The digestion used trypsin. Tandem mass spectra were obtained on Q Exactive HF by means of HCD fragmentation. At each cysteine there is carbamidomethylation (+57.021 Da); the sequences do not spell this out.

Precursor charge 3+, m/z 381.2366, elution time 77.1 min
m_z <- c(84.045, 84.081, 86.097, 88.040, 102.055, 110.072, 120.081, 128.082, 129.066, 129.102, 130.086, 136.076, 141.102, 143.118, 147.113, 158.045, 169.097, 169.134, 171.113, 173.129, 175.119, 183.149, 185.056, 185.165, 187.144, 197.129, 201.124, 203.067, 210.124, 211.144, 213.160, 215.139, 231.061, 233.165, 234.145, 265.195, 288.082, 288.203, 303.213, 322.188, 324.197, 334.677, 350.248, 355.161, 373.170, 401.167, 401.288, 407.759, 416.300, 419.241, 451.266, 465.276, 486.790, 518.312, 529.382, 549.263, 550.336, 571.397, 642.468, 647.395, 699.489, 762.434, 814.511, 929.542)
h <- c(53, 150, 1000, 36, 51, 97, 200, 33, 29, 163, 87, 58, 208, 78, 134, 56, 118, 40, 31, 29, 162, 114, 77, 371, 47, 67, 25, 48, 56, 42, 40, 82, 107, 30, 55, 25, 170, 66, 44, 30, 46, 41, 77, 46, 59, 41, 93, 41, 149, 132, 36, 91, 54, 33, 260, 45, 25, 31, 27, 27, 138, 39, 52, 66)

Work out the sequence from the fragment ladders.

The neutral mass calculated from the precursor m/z 381.2366 and charge 3+ is 1140.688 Da.

y fragments, read from the C-terminus, starting with one water and one proton (19.018):
y1 175.119: +156.101 = R
y2 288.203: +113.084 = L/I
y3 416.300: +128.097 = K
y4 529.382: +113.082 = L/I
y5 642.468: +113.086 = L/I
y6 699.489: +57.021 = G
y7 814.511: +115.022 = D
From the final y ion to the full peptide (MH+): 327.18 = an open gap

Sequence with mass gaps: (327.18 Da)DGLLKLR. L is written for L/I.

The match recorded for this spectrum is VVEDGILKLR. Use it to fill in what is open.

- VVE: calculated 327.179, observed 327.18
Calculated mass 1140.687 Da; observed 1140.688 Da.

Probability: 0.99
Ion assignments:
84.045  immonium E-H2O
84.081  immonium K-NH3
86.097  immonium L/I
88.040  immonium D
102.055  immonium E
175.119  y1
265.195  y4 2+
288.203  y2
350.248  y6 2+
401.167  VEDG internal
407.759  y7 2+
416.300  y3
419.241  b8-NH3 2+
529.382  y4
642.468  y5
699.489  y6
814.511  y7